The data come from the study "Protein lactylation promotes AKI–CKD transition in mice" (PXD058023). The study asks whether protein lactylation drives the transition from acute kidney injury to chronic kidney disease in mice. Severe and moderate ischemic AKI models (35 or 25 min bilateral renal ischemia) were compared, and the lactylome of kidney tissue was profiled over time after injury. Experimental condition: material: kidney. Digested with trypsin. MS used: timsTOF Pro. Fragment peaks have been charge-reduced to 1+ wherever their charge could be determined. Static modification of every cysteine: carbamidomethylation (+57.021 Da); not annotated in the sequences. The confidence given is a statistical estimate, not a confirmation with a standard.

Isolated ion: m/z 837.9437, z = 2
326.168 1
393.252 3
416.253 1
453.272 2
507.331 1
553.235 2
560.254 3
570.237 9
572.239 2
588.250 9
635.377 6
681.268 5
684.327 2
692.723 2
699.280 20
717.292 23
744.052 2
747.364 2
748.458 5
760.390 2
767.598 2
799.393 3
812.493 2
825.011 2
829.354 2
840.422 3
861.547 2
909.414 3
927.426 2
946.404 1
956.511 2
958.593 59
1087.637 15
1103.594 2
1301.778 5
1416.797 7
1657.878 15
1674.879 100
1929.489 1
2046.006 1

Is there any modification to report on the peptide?
Reportable modification: yes; hydroxyisobutyrylation on K4.

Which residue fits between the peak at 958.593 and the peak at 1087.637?
Observed 129.044, residue mass 129.043, matched to glutamate (E).

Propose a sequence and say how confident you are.
EEDK[+86.0368]EPLIELFVK
Confidence: 0.90

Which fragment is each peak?
393.252 is y3; 635.377 is y5; 748.458 is y6; 861.547 is y7; 958.593 is y8; 1087.637 is y9; 1301.778 is y10; 1416.797 is y11; 588.250 is b4; 717.292 is b5; 927.426 is b7; 570.237 is b4-H2O; 699.280 is b5-H2O; 909.414 is b7-H2O; 560.254 is a4; 1674.879 is precursor; 453.272 is internal EPLI

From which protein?
Chloride intracellular channel protein 4 (Clic4, Q9QYB1), residues 12 to 24.

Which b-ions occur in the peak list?
b4, b5 and b7.

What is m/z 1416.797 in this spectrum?
The identity of the m/z 1416.797 peak is y11: the last 11 residues (DKEPLIELFVK), charge 1+.

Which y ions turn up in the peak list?
y3, y5, y6, y7, y8, y9, y10 and y11.